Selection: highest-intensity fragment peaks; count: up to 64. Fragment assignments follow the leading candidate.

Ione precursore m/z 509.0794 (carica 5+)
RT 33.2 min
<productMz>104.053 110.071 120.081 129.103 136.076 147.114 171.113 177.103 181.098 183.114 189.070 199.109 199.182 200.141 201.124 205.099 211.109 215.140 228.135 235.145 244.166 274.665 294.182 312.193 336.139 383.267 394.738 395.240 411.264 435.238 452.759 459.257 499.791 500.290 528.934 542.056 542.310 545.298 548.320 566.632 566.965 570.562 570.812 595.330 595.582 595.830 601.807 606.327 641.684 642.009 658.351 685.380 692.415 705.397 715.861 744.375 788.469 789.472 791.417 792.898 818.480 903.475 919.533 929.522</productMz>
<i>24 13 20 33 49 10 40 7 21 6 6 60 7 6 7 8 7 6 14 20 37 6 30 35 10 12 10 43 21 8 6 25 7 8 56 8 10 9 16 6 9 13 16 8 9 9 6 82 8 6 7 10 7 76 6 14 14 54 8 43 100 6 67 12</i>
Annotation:
y1 147.114
y6 545.298
y18³⁺ 641.684
y1-H2O 129.103
b12-NH3²⁺ 715.861
a2 235.145
H immonium 110.071
Y immonium 136.076
Rank 1: YVDLKEAYKSLHEALVHGGVANK
Certainty: weak
Alternatives: nothing close
Observed mass: 2540.361 Da

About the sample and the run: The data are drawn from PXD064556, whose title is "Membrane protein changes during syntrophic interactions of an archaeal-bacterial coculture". The study's record names Nitratidesulfovibrio vulgaris str. Hildenborough and Methanococcus maripaludis S2. The peptides come from proteins digested with trypsin. MS2 spectra: HCD, acquired on Orbitrap Exploris 480.